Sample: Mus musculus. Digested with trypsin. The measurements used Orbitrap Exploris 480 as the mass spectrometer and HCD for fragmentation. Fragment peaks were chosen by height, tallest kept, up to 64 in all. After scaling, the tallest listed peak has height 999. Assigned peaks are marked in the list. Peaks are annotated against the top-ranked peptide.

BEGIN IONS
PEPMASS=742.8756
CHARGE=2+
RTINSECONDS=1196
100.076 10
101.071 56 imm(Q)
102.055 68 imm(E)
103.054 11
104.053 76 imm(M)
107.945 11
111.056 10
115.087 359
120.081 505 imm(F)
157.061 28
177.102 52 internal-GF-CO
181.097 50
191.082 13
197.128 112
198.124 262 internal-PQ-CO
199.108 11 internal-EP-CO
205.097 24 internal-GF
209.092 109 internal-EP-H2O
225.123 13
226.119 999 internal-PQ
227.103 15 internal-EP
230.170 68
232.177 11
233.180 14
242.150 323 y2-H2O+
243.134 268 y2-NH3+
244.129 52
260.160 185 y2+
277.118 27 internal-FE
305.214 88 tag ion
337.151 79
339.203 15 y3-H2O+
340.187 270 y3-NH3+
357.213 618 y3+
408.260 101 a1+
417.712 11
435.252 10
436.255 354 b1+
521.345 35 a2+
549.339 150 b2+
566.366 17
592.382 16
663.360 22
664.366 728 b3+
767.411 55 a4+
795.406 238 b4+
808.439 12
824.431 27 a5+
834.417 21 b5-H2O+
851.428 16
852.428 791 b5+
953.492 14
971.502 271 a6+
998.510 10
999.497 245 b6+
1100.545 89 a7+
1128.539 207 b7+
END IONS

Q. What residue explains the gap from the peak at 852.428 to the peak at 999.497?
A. Delta = 147.069; match: phenylalanine (F) (residue mass 147.068).

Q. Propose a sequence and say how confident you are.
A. [TMTpro]-MLDMGFEPQI, 99%